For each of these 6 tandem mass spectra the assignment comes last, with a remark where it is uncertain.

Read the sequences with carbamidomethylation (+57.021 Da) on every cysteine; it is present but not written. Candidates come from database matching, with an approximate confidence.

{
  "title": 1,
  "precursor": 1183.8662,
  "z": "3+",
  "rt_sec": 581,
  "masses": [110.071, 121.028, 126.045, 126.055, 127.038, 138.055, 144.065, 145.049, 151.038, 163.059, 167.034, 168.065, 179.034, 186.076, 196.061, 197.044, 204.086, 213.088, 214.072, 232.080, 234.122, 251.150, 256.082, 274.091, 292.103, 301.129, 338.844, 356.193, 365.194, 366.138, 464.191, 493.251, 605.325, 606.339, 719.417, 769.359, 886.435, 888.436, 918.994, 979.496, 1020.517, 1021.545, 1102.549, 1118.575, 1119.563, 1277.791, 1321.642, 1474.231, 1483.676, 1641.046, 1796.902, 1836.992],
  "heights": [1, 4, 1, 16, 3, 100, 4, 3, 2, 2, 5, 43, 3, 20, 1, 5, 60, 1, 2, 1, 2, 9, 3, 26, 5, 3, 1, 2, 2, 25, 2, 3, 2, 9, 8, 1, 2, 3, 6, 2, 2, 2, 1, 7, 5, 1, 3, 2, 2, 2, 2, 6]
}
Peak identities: none
Possible peptides: none found
Neutral mass: 3548.577 Da

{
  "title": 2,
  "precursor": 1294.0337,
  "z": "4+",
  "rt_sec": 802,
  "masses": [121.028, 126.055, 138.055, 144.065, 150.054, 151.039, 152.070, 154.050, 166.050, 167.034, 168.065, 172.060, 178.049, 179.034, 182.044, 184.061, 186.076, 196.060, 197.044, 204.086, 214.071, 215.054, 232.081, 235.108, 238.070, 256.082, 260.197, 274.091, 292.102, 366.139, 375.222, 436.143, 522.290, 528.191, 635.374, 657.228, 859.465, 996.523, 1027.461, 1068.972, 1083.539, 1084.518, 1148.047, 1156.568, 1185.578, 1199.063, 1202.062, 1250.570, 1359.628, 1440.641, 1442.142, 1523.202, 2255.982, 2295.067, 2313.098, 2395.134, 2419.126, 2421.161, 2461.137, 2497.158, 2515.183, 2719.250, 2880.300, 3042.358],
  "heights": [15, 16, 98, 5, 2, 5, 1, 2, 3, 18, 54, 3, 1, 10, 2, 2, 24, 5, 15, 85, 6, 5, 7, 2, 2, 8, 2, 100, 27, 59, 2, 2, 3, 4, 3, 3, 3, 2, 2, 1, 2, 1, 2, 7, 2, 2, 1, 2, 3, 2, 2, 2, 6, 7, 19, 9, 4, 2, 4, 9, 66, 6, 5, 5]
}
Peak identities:
oxonium NeuAc-H2O	274.091
oxonium HexNAc fragment	138.055
oxonium HexNAc	204.086
Y1	2515.183
oxonium HexHexNAc	366.139
oxonium HexNAc-2H2O	168.065
oxonium NeuAc	292.102
oxonium HexNAc-H2O	186.076
Y3	2880.300
oxonium HexNAc fragment	144.065
Y4	3042.358
oxonium Hex2HexNAc	528.191
oxonium HexHexNAcNeuAc	657.228
y7	859.465
y4	522.290
y5	635.374
Y2++	1359.628
y3	375.222
b2	235.108
y8	996.523
y2	260.197
Possible peptides: {"YAIQYFNNNTSHSHLFDLK with an N-glycan of composition HexNAc5Hex6NeuAc3 (+2861.000 Da); the site is not settled": "fairly high"}
Neutral mass: 5172.106 Da

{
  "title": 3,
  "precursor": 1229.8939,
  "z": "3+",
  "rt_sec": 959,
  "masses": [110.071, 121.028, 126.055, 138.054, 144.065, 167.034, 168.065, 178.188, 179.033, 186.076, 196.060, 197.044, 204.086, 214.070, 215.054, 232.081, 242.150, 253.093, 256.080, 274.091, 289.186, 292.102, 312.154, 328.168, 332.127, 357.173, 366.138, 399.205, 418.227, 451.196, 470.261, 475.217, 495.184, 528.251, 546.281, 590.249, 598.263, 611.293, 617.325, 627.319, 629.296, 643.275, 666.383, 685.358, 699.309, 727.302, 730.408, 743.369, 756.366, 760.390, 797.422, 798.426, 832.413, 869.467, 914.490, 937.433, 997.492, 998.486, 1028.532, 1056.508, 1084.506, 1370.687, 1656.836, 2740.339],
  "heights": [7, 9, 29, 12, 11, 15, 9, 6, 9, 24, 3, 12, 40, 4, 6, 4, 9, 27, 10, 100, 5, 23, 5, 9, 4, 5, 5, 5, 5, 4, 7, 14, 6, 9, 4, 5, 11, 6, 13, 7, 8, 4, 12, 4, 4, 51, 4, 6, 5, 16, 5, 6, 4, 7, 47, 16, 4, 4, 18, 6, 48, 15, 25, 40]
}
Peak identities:
oxonium NeuAc-H2O	274.091
b6	727.302
b9	1084.506
y9	914.490
oxonium HexNAc	204.086
Y0	2740.339
b2	253.093
y16	1656.836
oxonium HexNAc-H2O	186.076
oxonium NeuAc	292.102
y10	1028.532
b8	937.433
Y0++	1370.687
internal-PTFE	475.217
y6	617.325
oxonium HexNAc fragment	138.054
b5	598.263
oxonium HexNAc fragment	144.065
oxonium HexNAc-2H2O	168.065
H immonium	110.071
a9	1056.508
y4	418.227
oxonium HexHexNAc	366.138
y3	289.186
b4	451.196
y5	546.281
a6	699.309
y7	730.408
Possible peptides: {"HDPTFEPLFPSETTLNPSLAQEAAK with O-linked sugar of composition HexNAc1Hex1NeuAc2 (+947.323 Da); the site is not settled": "fairly high"}
Neutral mass: 3686.660 Da

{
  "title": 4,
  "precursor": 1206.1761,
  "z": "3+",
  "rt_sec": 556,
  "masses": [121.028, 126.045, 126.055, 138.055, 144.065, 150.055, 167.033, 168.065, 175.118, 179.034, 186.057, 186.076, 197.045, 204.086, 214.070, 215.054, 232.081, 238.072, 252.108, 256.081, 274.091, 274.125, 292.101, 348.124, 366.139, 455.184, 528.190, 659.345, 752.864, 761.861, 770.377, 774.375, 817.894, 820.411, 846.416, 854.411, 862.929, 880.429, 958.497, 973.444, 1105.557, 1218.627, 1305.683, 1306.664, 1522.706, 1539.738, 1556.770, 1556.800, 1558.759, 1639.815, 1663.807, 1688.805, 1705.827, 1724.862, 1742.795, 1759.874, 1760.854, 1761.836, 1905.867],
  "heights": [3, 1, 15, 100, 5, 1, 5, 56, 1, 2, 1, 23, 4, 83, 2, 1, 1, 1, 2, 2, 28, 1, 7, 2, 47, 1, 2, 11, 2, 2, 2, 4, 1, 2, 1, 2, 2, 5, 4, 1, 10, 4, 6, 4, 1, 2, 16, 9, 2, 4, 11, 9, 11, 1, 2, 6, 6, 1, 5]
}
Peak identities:
oxonium HexNAc fragment	138.055
oxonium HexNAc	204.086
oxonium HexNAc-2H2O	168.065
oxonium HexHexNAc	366.139
oxonium NeuAc-H2O	274.091
oxonium HexNAc-H2O	186.076
Y0	1556.770
y5	659.345
y9	1105.557
oxonium NeuAc	292.101
y11	1305.683
Y1	1759.874
oxonium HexNAc fragment	144.065
b8-H2O	880.429
y10	1218.627
y8	958.497
y6	774.375
b2	252.108
oxonium Hex2HexNAc	528.190
y1	175.118
Possible peptides: {"NHSIFLADINQER with an N-glycan of about 2060 Da, composition not settled": "fairly high"}
Neutral mass: 3615.506 Da

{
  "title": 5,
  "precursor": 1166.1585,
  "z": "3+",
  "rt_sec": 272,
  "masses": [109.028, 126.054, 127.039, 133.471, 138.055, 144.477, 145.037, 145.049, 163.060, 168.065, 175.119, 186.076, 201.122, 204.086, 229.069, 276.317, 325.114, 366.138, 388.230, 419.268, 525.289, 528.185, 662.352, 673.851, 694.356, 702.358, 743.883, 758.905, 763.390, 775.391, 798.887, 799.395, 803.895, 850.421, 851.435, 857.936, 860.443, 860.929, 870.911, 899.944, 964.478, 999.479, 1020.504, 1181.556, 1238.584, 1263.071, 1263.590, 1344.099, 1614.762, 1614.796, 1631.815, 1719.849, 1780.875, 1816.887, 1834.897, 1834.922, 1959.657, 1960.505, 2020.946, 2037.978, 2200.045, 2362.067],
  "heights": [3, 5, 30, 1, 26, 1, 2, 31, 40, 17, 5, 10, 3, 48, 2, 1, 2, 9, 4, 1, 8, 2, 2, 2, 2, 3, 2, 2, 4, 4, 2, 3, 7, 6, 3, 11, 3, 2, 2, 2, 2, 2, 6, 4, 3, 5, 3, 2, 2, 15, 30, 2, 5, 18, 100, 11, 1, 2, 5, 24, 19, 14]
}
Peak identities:
Y1	1834.897
oxonium HexNAc	204.086
Y0	1631.815
oxonium HexNAc fragment	138.055
Y2	2037.978
Y3	2200.045
oxonium HexNAc-2H2O	168.065
Y4	2362.067
oxonium HexNAc-H2O	186.076
oxonium HexHexNAc	366.138
y4	525.289
y7	850.421
y1	175.119
y6	763.390
y3	388.230
Y4++	1181.556
y13++	702.358
b9-H2O	851.435
a2	201.122
y5	662.352
y12++	673.851
y14++	758.905
y8	964.478
oxonium Hex2HexNAc	528.185
Possible peptides: {"DLGPTLAN(+1864.63)STHHNVR": "fairly high"}
Backbone bonds with an ion: 10 of 14
Neutral mass: 3495.454 Da

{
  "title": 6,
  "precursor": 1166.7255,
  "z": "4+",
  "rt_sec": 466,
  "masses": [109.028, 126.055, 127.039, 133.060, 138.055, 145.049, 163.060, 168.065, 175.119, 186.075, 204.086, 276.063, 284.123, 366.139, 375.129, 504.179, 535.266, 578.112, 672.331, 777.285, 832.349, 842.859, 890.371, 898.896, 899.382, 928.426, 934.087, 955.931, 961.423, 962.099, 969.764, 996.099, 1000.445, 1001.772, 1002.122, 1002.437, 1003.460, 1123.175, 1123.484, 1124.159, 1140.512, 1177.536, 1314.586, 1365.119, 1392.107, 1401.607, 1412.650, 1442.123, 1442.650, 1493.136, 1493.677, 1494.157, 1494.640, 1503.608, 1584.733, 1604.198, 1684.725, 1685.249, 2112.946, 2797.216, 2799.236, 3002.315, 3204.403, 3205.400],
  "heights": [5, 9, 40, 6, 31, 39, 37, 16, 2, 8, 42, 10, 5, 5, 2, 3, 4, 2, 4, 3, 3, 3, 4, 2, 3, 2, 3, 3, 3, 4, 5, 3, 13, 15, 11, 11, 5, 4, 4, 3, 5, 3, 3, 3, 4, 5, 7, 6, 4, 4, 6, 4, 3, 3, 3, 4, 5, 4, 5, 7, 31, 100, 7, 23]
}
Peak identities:
Y1	3002.315
oxonium HexNAc	204.086
Y0	2799.236
oxonium HexNAc fragment	138.055
Y2	3205.400
oxonium HexNAc-2H2O	168.065
b2	276.063
oxonium HexNAc-H2O	186.075
b12	1412.650
oxonium HexHexNAc	366.139
b9	1140.512
b8	1003.460
y5	672.331
b7	890.371
y4	535.266
Y3+++	1123.175
b6	777.285
b4	504.179
y6	832.349
y1	175.119
b3	375.129
y15++	898.896
Possible peptides: {"DCVECLLLHSGKPDN(+1864.63)QTCHSLCR": "fairly high"}
Backbone bonds with an ion: 12 of 22
Neutral mass: 4662.873 Da

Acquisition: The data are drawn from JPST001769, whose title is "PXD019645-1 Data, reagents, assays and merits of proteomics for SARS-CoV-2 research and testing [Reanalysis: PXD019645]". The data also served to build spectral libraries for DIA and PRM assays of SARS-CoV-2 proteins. The protease used was trypsin. For these measurements the instrument was Orbitrap Fusion Lumos.